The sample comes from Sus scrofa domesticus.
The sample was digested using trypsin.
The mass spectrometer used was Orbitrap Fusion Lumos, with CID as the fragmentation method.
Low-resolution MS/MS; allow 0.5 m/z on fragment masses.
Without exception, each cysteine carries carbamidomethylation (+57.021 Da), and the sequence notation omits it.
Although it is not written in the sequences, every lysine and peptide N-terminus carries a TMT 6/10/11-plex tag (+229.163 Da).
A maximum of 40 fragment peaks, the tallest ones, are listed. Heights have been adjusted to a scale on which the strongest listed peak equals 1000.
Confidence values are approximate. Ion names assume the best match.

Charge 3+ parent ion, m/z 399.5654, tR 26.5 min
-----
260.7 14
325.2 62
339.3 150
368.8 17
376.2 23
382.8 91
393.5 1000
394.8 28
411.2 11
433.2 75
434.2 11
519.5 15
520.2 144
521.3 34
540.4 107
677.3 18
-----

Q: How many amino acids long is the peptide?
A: Peptide length = 7 residues.

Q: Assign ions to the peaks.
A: y_1 +K (376.2), y_2 +G (433.2), y_3 +S (520.2), b_4 (677.3), b_4^2 (339.3), b_5^2 +S (382.8), prec-H2O^3 (393.5), y_2 M+1 (434.2)

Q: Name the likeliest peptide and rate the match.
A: M(ox)SGRSGK - confident, 99%

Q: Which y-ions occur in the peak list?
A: y1, y2 and y3.

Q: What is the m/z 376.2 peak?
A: Assignment for m/z 376.2: y_1, i.e. the last residue (K), charge 1+.

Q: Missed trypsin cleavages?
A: 1 left uncut: after R4.

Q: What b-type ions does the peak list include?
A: b4 and b5.